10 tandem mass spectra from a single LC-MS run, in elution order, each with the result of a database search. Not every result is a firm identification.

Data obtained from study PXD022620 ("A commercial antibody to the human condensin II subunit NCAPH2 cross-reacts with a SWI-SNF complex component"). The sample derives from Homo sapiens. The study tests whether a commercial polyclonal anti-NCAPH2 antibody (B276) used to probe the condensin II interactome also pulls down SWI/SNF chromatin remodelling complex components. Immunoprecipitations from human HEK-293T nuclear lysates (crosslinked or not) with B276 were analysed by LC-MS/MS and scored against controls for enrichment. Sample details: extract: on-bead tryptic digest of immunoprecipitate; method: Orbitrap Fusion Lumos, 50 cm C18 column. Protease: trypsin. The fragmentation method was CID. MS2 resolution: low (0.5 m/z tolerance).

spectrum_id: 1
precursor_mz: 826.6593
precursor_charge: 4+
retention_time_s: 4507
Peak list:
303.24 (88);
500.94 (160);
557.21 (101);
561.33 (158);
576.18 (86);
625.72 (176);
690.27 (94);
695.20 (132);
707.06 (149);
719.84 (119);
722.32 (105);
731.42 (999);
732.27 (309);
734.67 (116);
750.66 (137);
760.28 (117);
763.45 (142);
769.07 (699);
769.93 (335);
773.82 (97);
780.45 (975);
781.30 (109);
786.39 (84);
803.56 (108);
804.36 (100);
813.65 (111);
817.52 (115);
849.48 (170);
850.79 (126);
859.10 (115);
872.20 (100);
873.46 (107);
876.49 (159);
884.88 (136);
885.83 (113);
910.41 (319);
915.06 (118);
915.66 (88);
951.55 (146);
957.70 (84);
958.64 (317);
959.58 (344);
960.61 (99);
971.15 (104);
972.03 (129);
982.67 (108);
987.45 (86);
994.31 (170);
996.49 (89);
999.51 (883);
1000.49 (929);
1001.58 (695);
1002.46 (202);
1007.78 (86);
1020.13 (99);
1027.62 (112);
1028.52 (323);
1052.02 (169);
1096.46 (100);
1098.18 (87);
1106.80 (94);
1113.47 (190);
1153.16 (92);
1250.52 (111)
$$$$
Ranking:
  ADNKFNKEQQNAFYEILHLPNLN[Deamidated]EEQR (55%)
  ADNKFNKEQQNAFYEILHLPN[Deamidated]LNEEQR (40%)
Marked peaks for the first candidate: y2 (303.24), y4 (561.33), y8 (1000.49), y8++ (500.94), y9 (1113.47), y10 (1250.52), y13++ (803.56), y14++ (884.88), y15++ (958.64), y16++ (994.31), y22+++ (910.41), y23+++ (959.58), b5 (576.18), b6 (690.27), b16++ (971.15), b17++ (1027.62), b18+++ (731.42), b18++ or y9-NH3 (1096.46), y8 isotope (1001.58)

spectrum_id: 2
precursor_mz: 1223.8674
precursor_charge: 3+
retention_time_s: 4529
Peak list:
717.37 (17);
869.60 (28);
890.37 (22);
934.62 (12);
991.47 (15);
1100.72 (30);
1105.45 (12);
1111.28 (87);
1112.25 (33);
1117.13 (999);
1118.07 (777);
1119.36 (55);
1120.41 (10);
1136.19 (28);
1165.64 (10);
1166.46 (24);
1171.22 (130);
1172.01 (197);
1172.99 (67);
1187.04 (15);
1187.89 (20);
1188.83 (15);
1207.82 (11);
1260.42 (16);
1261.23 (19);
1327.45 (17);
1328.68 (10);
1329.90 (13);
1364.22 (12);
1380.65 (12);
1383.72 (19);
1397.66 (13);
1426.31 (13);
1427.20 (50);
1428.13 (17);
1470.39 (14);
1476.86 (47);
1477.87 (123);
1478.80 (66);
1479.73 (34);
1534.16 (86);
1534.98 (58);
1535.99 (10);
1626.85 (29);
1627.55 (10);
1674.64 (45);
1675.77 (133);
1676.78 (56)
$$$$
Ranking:
  SAYPGQITSN[-17.0265]M[+15.9949]FCAGYLEGGKDSCQGDSGGPVVCSGK (35%)
Marked peaks: y10 (890.37), y19++ (869.60), y23++ (1100.72), y24++ (1136.19), y34++ (1674.64), y34+++ (1117.13), y35+++ (1171.22), y34-NH3+++ or y34-H2O+++ (1111.28)

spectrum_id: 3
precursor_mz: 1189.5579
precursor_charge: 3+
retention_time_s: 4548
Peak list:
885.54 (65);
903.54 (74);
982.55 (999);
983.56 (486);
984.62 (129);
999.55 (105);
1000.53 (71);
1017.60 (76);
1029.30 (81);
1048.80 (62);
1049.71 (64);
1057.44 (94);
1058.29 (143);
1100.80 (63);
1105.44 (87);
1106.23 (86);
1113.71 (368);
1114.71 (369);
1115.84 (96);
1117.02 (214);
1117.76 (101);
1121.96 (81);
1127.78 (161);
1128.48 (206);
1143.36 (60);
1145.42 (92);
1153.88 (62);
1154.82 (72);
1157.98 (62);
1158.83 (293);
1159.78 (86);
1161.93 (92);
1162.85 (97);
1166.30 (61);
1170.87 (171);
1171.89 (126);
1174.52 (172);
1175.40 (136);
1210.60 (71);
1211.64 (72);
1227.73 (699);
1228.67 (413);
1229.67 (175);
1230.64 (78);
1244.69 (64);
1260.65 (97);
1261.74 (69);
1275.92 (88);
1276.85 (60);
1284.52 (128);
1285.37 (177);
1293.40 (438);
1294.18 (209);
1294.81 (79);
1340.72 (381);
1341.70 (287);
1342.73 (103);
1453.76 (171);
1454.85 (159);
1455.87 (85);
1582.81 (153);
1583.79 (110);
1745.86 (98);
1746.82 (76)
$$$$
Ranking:
  ADAQQNKFNKDQQSAFYEILNMPNLN[Ammonia-loss]EEQR (15%)
  ADAQQNKFNKDQQSAFYEILNMPNLNEEQ[Ammonia-loss]R (10%)
  ADAQQNKFNKDQQSAFYEILNMPN[Ammonia-loss]LNEEQR (10%)
Marked peaks for the first candidate: y8 (982.55), y9 (1113.71), y11 (1340.72), y12 (1453.76), y13 (1582.81), y14 (1745.86), y20++ (1211.64), y21++ (1275.92), y29+++ (1166.30), b8 (903.54), b9 (1017.60), b11 (1260.65), b18++ (1057.44), b20++ (1170.87), b22++ (1293.40), y10-NH3 (1210.60), b9-H2O (999.55), y28+++ or b10-H2O (1127.78), b21++ or y10 (1227.73), y8 isotope (983.56), b11 isotope (1261.74), y12 isotope (1454.85), y13 isotope (1583.79), y14 isotope (1746.82)

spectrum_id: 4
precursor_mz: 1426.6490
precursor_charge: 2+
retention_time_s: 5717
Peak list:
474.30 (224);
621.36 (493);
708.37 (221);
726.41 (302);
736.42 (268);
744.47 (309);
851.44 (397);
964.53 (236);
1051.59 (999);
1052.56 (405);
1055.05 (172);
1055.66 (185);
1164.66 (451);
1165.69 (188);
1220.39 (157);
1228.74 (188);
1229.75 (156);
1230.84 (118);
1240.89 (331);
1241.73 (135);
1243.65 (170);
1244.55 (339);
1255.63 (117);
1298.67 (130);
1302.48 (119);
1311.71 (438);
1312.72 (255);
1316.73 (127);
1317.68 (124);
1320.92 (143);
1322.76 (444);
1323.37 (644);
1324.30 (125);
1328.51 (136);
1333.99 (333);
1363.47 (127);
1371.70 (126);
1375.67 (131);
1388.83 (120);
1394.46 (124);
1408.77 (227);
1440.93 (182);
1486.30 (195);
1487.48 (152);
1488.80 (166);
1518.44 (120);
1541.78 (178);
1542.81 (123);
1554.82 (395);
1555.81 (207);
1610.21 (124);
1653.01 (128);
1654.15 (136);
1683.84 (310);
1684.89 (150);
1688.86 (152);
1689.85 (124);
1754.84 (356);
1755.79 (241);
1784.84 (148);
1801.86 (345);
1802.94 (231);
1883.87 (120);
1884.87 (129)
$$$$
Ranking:
  AN[Deamidated]GVASSGVPQEAENEFLSLDDFPDSR (85%)
PTMs: deamidation on N2; Matched intensity: 61%
Marked peaks: y4 (474.30), y5 (621.36), y6 (736.42), y7 (851.44), y8 (964.53), y9 (1051.59), y10 (1164.66), y11 (1311.71), y13 (1554.82), y14 (1683.84), y15 (1754.84), y16 (1883.87), y18++ (1055.05), y22++ (1220.39), y23++ (1255.63), y25++ (1333.99), b9 (744.47), b14 (1298.67), b16 (1541.78), b17 (1688.86), b18 (1801.86), b9-H2O (726.41), b18-NH3 (1784.84), y9 isotope (1052.56), y10 isotope (1165.69), y11 isotope (1312.72), b16 isotope (1542.81), y13 isotope (1555.81), y14 isotope (1684.89), b17 isotope (1689.85), y15 isotope (1755.79), b18 isotope (1802.94), y16 isotope (1884.87)

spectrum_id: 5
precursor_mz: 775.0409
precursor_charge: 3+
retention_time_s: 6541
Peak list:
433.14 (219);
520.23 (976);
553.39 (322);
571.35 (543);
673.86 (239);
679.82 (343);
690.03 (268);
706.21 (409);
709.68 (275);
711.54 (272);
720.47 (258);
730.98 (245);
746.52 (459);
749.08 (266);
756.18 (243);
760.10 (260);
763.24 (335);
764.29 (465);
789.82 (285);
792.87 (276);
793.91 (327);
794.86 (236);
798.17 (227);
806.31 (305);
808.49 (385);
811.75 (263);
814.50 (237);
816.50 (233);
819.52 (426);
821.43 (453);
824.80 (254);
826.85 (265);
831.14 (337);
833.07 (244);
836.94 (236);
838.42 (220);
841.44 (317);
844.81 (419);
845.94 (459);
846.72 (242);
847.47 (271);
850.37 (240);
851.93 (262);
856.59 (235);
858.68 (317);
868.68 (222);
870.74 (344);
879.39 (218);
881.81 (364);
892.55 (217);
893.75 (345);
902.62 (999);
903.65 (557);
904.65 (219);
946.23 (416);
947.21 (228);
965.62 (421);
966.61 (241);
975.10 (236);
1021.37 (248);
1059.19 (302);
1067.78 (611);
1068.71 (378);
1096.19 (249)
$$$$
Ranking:
  VASISLPTSCASAGTQCLISGWGN (60%)
Marked peaks: y4 (433.14), y5 (520.23), y7 (746.52), b6 (571.35), b9 (856.59), b15++ (673.86), b18++ (845.94), b19++ (902.62), b20++ (946.23), b22++ (1067.78), b23++ (1096.19), b9-H2O (838.42), b18-H2O++ (836.94)

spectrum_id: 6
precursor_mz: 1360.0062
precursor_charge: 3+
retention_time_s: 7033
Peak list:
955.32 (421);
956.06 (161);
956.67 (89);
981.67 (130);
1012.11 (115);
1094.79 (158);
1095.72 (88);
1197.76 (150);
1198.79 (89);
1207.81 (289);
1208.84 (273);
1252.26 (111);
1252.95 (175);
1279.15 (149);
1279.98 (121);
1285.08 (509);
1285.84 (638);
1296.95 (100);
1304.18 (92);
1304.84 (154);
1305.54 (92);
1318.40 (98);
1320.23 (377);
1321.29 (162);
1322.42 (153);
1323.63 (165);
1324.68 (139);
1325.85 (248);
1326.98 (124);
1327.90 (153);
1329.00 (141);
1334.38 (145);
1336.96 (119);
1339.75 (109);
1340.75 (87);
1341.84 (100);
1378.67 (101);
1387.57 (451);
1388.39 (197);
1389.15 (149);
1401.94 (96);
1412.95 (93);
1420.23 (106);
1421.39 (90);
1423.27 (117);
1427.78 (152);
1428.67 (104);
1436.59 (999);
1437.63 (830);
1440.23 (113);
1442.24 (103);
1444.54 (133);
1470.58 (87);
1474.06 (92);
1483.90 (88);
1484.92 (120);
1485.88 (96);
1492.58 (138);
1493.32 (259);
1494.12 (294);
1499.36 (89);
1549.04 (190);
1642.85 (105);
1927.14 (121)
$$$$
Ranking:
  IIPTLEEGLQLPS[+79.9663]PTATSQLPLESDAVECLNYQHYK (80%)
  IIPTLEEGLQLPSPTATS[+79.9663]QLPLESDAVECLNYQHYK (5%)
Marked peaks for the first candidate: y9 (1197.76), y16++ (955.32), y23++ (1304.18), y25++ (1436.59), y34+++ (1285.08), b10 (1094.79), b11 (1207.81), b12 (1304.84), y24++ or y25-H3PO4++ (1387.57), b10 isotope (1095.72), y9 isotope (1198.79), b11 isotope (1208.84)

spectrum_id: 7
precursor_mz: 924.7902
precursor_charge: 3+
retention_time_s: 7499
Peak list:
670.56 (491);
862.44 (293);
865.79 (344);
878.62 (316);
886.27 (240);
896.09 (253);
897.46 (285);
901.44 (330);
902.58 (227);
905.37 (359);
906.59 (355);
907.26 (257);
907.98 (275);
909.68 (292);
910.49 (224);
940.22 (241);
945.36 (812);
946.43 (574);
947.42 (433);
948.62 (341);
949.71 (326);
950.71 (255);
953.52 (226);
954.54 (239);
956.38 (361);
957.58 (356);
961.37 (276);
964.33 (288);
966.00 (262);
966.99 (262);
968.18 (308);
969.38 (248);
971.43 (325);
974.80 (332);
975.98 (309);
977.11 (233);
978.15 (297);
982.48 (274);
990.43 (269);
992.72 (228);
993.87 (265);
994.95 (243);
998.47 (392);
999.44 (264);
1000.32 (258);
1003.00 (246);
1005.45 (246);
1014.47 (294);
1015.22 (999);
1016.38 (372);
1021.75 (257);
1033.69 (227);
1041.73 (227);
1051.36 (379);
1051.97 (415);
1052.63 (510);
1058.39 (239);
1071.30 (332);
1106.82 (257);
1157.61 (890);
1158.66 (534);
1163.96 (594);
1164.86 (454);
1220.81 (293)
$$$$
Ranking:
  GTSVVLICPQDGMEAIPNPFIQQQDA selected as M+1 (30%)
Marked peaks: y10 (1157.61), b7 (670.56), b10 (998.47), b10 isotope (999.44), y10 isotope (1158.66)

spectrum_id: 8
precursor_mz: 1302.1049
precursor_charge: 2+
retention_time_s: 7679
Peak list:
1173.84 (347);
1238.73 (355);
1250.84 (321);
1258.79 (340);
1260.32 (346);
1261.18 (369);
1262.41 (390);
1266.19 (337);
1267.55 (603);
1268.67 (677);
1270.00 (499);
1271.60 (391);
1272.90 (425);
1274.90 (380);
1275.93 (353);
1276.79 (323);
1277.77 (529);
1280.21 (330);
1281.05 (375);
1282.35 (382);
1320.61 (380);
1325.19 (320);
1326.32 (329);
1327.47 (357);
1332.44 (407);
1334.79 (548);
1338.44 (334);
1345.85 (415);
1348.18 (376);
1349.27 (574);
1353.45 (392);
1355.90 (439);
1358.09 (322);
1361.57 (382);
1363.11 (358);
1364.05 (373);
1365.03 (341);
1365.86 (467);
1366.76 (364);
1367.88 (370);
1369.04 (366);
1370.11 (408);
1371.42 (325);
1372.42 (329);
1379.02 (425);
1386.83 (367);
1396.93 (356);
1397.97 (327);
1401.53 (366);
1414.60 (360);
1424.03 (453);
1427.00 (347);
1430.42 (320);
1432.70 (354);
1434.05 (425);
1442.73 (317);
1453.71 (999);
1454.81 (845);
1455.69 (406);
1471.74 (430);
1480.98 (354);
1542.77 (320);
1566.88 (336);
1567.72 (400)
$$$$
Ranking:
  TIELSDDDFLGECECTLGQIVSSK selected as M+1 (65%)
Marked peaks: y12 (1267.55), y14 (1453.71), y15 (1566.88), b14 (1567.72), y14 isotope (1454.81)

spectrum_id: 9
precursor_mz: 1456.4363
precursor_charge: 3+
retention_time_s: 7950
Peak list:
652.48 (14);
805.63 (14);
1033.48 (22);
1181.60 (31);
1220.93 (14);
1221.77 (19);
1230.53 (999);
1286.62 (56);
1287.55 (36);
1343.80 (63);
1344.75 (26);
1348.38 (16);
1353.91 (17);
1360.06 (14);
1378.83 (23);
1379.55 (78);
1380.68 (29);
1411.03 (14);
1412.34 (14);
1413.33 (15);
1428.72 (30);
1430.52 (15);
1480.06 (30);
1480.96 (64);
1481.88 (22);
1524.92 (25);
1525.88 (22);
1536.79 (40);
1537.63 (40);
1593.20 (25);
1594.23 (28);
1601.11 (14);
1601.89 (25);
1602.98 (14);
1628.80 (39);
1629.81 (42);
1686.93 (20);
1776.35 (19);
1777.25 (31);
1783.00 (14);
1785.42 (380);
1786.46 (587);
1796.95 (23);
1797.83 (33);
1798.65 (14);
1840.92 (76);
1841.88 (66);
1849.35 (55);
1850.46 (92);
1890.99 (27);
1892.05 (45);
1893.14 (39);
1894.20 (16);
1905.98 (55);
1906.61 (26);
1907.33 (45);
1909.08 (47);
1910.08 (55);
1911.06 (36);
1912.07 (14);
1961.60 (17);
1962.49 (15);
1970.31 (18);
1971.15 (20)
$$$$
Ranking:
  ELSVQLQPTDALLCVANLPPSLTQQQ[+0.9840]FEELVRPFGSLER (15%)
  ELSVQLQPTDALLCVANLPPSLTQQ[+0.9840]QFEELVRPFGSLER (15%)
  ELSVQLQPTDALLCVANLPPSLTQ[+0.9840]QQFEELVRPFGSLER (10%)
Marked peaks for the first candidate: y20++ (1181.60), y21++ (1230.53), y22++ (1286.62), y23++ (1343.80), y24++ (1379.55), y25++ (1428.72), y27++ (1536.79), y28++ (1593.20), y29++ (1628.80), y32++ (1785.42), y33++ (1849.35), y34++ (1905.98), b18 (1909.08), b18-H2O (1890.99), b18-NH3 (1892.05), b18-NH3 isotope (1893.14), b18 isotope (1910.08)

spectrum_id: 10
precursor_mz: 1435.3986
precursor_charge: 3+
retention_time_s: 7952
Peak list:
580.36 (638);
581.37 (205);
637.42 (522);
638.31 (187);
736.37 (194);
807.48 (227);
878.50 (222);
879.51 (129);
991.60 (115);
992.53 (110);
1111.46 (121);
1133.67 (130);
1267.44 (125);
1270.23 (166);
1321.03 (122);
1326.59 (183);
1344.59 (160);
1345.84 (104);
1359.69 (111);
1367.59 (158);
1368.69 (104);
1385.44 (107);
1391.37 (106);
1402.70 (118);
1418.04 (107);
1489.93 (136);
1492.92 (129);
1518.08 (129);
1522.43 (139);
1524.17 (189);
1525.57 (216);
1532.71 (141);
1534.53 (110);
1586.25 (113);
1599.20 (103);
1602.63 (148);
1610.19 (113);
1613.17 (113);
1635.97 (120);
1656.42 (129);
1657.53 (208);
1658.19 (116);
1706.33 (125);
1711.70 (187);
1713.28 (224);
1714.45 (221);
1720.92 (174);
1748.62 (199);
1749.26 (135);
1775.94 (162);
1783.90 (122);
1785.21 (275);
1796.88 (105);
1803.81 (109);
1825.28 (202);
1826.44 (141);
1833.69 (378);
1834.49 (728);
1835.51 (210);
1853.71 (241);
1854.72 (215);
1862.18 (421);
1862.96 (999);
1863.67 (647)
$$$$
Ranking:
  LVNFIVSDSGAHVLNSWTQEDQNLQELMAALAAVGPPNPR selected as M+2 (80%)
Marked peaks: y5 (580.36), y6 (637.42), y7 (736.37), y8 (807.48), y9 (878.50), y10 (991.60), y12 (1133.67), b30++ (1656.42), b32++ (1748.62), b33++ (1783.90), b34++ (1833.69), b35++ (1862.18), y30++ or b16-H2O (1635.97), y5 isotope (581.37), y6 isotope (638.31), y9 isotope (879.51)